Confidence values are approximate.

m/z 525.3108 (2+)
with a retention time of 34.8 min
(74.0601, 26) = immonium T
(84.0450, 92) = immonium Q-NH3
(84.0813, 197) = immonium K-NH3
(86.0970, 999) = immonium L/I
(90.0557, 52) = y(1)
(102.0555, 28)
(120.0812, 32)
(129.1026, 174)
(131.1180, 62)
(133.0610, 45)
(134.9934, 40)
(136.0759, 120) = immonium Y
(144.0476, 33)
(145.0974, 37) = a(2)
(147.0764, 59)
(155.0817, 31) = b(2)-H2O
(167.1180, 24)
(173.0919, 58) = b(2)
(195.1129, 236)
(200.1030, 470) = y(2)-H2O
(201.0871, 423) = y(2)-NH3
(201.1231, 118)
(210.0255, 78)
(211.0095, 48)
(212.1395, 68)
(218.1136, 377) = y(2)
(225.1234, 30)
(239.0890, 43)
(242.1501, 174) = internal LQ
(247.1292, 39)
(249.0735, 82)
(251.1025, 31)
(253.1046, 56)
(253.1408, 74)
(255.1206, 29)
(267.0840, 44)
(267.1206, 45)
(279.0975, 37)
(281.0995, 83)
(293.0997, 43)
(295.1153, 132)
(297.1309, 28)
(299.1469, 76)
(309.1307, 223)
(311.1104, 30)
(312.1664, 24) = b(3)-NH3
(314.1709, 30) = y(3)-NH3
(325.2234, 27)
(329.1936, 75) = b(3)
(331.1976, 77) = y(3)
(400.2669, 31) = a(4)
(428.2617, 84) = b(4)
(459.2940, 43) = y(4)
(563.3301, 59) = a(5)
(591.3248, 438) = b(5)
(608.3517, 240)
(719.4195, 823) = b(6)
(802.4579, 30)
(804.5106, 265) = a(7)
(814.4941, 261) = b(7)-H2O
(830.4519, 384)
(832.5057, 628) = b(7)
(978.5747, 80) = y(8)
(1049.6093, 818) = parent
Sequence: ATRVYKLQA (prob. 0.99)
Modifications: none | Error: +3.9 ppm | Backbone bonds with an ion: 8 of 8 | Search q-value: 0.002 | From protein: Fatty acid-binding protein, muscle (GEV33_010106, A0A8J6HDJ3) | Species: Tenebrio molitor | Precursor neutral mass: 1048.607 Da | Stretches of unproven order: none

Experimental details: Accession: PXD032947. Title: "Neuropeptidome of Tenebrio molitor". Organism(s): Tenebrio molitor. Measurement was carried out with no protease digestion. Tandem mass spectra were obtained on Q Exactive.